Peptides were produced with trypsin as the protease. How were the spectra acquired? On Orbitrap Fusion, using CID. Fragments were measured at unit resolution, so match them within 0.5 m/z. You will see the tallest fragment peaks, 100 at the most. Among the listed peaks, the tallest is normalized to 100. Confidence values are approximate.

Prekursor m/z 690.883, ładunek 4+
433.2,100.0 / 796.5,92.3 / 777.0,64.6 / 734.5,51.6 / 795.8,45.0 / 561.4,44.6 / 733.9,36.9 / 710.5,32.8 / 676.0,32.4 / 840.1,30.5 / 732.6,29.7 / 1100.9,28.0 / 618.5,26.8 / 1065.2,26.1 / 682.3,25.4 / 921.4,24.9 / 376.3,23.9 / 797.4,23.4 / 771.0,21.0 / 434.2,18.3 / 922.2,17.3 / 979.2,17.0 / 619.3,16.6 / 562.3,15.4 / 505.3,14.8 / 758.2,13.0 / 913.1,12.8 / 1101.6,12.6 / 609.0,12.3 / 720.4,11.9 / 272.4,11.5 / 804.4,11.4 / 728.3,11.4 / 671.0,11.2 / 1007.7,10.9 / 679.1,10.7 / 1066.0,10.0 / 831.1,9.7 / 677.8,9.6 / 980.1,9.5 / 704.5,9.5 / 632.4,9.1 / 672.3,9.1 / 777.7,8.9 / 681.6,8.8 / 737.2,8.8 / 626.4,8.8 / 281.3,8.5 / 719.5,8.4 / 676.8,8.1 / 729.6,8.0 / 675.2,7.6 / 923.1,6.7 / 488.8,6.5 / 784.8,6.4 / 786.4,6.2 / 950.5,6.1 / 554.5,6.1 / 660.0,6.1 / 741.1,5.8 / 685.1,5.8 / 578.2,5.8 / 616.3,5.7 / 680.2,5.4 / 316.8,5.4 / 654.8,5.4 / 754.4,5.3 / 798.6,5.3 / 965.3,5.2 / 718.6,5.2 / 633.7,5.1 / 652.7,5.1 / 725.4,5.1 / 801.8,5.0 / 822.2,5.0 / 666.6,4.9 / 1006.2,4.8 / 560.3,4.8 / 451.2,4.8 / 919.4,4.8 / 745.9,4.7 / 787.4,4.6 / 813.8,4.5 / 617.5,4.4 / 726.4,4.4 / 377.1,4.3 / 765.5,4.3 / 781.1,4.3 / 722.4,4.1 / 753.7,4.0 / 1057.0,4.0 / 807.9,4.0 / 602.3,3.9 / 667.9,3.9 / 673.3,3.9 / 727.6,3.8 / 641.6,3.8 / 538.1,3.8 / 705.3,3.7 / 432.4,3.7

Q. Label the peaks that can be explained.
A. 376.3 is y1, 433.2 is y2, 561.4 is y3, 281.3 is y3^2, 632.4 is y4, 804.4 is y6, 919.4 is y7, 505.3 is b7^2, 618.5 is b9^2, 676.0 is b10^2, 732.6 is b11^2, 796.5 is b12^2, 840.1 is b13^2, 921.4 is b14^2, 979.2 is b15^2, 1007.7 is b16^2, 1065.2 is b17^2, 1100.9 is b18^2, 786.4 is y6-18, 722.4 is b4-18, 831.1 is b13-18^2, 377.1 is y1+i, 434.2 is y2+i, 562.3 is y3+i

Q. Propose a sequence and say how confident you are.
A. (tmt)-IYPHGLVLLDLQSYDGDAQGK(tmt)
Certainty: secure

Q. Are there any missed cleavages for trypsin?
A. No missed cleavages.